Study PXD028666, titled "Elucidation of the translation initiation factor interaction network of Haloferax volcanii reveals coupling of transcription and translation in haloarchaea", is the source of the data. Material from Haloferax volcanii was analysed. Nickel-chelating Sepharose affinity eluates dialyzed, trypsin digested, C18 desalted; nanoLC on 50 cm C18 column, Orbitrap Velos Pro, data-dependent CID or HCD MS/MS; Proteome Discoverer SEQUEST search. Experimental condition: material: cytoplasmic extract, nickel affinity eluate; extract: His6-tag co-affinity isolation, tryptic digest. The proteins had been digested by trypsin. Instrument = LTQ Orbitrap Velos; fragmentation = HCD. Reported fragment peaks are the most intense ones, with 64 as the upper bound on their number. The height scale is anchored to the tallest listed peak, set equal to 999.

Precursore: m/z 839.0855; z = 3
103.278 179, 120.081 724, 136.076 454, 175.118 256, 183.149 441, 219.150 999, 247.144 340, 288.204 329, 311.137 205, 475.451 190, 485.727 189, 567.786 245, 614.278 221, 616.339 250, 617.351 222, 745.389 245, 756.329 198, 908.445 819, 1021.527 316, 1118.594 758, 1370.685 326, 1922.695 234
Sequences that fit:
1. VFYFRPGHETYPIYEQAEIR (90%)
Mods: none | Calculated monoisotopic mass: 2514.2332 Da | Error: +0.6 ppm | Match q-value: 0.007
Annotated peaks:
ion	m/z
y1+	175.12
y2+	288.20
y5+	616.34
y6+	745.39
y7+	908.45
y8+	1021.53
y9+	1118.59
b2+	247.14
a2+	219.15
internal FY	311.14
imm. F	120.08
imm. Y	136.08